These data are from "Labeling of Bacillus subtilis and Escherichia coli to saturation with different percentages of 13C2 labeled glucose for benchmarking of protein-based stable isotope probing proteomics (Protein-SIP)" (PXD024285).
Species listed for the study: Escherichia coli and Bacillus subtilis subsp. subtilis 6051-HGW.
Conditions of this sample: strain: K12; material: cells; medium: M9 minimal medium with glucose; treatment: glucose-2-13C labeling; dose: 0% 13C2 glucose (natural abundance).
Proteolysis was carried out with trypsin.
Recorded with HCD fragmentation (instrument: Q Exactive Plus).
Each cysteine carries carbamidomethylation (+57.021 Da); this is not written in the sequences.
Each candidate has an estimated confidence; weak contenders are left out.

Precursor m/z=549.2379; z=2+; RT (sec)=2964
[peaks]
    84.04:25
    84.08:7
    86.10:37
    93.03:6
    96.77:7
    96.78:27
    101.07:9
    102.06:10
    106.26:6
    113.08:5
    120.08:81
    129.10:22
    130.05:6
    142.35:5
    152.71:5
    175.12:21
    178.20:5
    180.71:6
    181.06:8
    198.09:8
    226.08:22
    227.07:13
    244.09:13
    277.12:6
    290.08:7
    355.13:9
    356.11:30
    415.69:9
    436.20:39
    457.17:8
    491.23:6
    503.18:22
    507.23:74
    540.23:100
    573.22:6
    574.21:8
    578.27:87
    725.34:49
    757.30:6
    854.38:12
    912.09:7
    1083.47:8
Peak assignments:
175.12 → y1+
436.20 → y3+
507.23 → y4+
578.27 → y5+
725.34 → y6+
854.38 → y7+
244.09 → b2+
226.08 → b2-H2O+
227.07 → b2-NH3+
355.13 → b3-H2O+
356.11 → b3-NH3+
503.18 → b4-NH3+
574.21 → b5-NH3+
101.07 → a1+
540.23 → p-H2O++
84.04 → immonium E-H2O
102.06 → immonium E
120.08 → immonium F
Putative peptide: QDEFAATCR
Confidence: 99%
Monoisotopic mass: 1096.4608 Da
Matched intensity: 74%
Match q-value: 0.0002
Protein: Uncharacterized protein YejG (yejG, P0AD21)
Protein positions: 88-96
Organism: Escherichia coli
Precursor neutral mass: 1096.461 Da